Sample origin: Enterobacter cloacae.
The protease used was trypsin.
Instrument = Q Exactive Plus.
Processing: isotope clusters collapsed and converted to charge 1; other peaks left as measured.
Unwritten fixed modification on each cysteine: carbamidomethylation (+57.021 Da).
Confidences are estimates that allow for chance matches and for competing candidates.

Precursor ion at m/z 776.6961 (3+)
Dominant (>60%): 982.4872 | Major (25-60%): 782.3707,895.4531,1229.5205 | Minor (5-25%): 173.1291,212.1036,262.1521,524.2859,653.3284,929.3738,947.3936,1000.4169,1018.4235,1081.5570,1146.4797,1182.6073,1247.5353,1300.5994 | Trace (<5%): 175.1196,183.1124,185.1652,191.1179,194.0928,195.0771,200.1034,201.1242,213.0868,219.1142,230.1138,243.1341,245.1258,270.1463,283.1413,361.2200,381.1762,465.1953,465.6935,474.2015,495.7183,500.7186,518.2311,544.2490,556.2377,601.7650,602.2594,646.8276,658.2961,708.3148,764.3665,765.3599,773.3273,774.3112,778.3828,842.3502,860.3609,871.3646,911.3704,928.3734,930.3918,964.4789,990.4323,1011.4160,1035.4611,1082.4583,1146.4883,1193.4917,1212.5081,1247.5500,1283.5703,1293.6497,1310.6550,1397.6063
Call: FASTHNDSSAQTVSLEEYVSR
Estimated confidence: 99%
Alternatives: none in contention
Mods: none; Precursor mass error: -0.0 ppm; Explained intensity: 87%; Bond coverage: 17 of 20; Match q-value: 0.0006; From protein: Chaperone protein HtpG (htpG, A0A7H8UKB1); Protein's organism: Enterobacter cloacae; Precursor neutral mass: 2327.066 Da
What each peak is: 173.1291 (int. TV-CO); 175.1196 (y1); 183.1124 (int. TV-H2O); 191.1179 (a2); 200.1034 (int. AQ); 201.1242 (int. TV); 212.1036 (int. QT-H2O); 219.1142 (b2); 230.1138 (int. QT); 243.1341 (int. LE); 245.1258 (y2-NH3); 262.1521 (y2); 361.2200 (y3); 465.1953 (b9-H2O 2+); 465.6935 (b9-H2O 2+ isotope); 474.2015 (b9 2+); 500.7186 (b10-H2O 2+); 524.2859 (y4); 544.2490 (b5); 646.8276 (y11-H2O 2+); 653.3284 (y5); 658.2961 (b6); 708.3148 (b14-H2O 2+); 764.3665 (y6-H2O); 765.3599 (b15-NH3 2+); 773.3273 (b7); 778.3828 (y14 2+); 782.3707 (y6); 842.3502 (b8-H2O); 860.3609 (b8); 895.4531 (y7); 929.3738 (b9-H2O); 947.3936 (b9); 964.4789 (y8-H2O); 982.4872 (y8); 990.4323 (a10); 1000.4169 (b10-H2O); 1018.4235 (b10); 1081.5570 (y9); 1146.4797 (b11); 1182.6073 (y10); 1229.5205 (b12-H2O); 1247.5353 (b12); 1293.6497 (y11-NH3); 1310.6550 (y11)